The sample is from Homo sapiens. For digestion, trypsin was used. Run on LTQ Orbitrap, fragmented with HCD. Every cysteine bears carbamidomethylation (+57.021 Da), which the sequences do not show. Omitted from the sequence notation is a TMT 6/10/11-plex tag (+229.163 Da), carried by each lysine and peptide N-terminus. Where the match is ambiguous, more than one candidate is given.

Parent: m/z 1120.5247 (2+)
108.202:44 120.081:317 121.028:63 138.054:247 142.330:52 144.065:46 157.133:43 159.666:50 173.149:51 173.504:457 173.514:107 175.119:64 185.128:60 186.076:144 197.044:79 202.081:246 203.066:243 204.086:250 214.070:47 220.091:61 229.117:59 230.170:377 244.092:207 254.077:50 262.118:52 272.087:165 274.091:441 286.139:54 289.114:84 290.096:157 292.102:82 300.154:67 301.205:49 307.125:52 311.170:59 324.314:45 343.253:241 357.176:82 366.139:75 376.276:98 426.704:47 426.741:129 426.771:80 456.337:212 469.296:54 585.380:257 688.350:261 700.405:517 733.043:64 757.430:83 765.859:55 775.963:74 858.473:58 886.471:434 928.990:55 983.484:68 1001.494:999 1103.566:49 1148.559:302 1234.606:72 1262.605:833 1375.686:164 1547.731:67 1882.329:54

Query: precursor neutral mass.
That works out to 2239.035 Da: (m/z − 1.00728) × 2.

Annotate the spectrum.
120.081 → imm(F)
157.133 → AL-CO internal
185.128 → AL internal
202.081 → y2-H2O
203.066 → y2-NH3
220.091 → y2
229.117 → LD internal
230.170 → intact tag
244.092 → GDA internal
262.118 → FN internal
286.139 → LGD internal
289.114 → y3-H2O
290.096 → y3-NH3
300.154 → DAL internal
307.125 → y3
343.253 → b1
357.176 → LGDA internal
456.337 → b2
585.380 → b3
700.405 → b4
757.430 → b5
858.473 → a6
886.471 → b6
983.484 → b7-H2O
1001.494 → b7
1148.559 → b8
1234.606 → a9
1262.605 → b9
1375.686 → b10
1547.731 → b12

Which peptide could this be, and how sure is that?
{"LLEDGEDFNLGDALDSSNS": 0.99}

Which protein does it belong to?
Keratin, type I cytoskeletal 18 (KRT18, P05783), residues 383 to 401.

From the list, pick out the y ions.
y2 and y3.